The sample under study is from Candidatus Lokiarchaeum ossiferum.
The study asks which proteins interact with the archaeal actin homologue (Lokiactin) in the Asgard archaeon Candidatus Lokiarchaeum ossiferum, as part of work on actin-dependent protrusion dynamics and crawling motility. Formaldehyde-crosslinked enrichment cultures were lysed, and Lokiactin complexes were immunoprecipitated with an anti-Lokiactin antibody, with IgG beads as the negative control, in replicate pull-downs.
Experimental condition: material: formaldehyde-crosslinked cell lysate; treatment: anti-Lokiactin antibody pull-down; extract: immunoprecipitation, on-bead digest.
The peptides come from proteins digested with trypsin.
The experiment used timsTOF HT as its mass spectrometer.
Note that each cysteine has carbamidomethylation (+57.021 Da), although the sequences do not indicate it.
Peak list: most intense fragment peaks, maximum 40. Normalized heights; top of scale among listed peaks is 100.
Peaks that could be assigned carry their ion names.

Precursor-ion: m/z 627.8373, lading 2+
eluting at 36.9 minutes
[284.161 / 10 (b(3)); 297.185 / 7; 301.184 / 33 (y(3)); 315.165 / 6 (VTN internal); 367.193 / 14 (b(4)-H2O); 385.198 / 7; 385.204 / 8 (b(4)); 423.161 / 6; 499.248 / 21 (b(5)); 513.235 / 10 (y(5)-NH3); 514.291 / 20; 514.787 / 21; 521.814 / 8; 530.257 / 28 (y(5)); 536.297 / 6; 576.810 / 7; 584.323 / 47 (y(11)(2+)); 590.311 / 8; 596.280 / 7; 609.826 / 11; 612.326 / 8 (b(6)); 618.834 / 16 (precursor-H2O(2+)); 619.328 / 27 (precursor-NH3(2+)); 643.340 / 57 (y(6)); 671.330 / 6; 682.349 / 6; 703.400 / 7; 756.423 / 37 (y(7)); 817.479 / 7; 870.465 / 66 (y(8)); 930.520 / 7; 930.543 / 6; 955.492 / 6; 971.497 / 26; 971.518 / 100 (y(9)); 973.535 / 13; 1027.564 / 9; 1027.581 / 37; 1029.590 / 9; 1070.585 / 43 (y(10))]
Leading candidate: SPVTNIINDGPK (prob. 99%)
Modified residues: none
Backbone bonds with an ion: 8 of 11
From protein: Uncharacterized protein (NEF87_004556, A0ABY6I0C3)
Organism: Candidatus Lokiarchaeum
Precursor neutral mass: 1253.660 Da
Stretches of unproven order: N8-D9, G10-K12